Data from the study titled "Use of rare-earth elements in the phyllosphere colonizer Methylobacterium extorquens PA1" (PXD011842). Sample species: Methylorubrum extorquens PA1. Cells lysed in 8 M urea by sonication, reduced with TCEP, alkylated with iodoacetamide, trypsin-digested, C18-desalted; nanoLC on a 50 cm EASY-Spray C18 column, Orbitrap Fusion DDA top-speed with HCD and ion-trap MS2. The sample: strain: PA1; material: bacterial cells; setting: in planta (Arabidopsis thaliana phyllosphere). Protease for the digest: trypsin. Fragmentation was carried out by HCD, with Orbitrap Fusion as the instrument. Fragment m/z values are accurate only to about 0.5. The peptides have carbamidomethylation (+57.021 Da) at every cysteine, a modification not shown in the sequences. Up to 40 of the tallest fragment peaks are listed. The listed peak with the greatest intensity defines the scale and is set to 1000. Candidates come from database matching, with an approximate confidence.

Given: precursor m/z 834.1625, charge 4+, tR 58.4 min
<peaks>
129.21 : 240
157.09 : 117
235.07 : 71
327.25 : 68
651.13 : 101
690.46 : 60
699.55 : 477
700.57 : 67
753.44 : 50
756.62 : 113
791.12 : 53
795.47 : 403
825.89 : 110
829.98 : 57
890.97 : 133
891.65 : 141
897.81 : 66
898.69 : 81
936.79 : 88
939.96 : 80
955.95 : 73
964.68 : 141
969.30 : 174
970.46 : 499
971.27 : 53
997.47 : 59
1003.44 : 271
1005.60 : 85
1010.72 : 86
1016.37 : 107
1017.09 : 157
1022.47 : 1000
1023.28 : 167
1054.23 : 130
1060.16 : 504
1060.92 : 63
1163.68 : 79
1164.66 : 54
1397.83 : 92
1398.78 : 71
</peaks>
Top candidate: GVLGVTDRPNVSIDFNHDPHSSTFHLDQTK
Match confidence: fairly high
Mods: none | Chemical formula: C145H221N43O48 | Precursor mass error: +1.0 ppm | Explained intensity: 66% | Bond coverage: 10 of 29 | Precursor neutral mass: 3332.621 Da
Matched peaks:
ion	m/z
y27 3+	1022.47
y28 3+	1060.16
y25 3+	970.46
y12 2+	699.55
y26 3+	1003.44
a2 or y1-H2O	129.21
b18 2+	969.30
y28-H2O 3+ or y28-NH3 3+	1054.23
b2	157.09
y27-H2O 3+	1016.37
y11 2+	651.13
y12	1397.83
y24 3+	936.79
y10	1163.68
y16 2+	955.95
y12 13C	1398.78
b4	327.25
precursor-H2O 4+	829.98
y10 13C	1164.66
b21 3+	753.44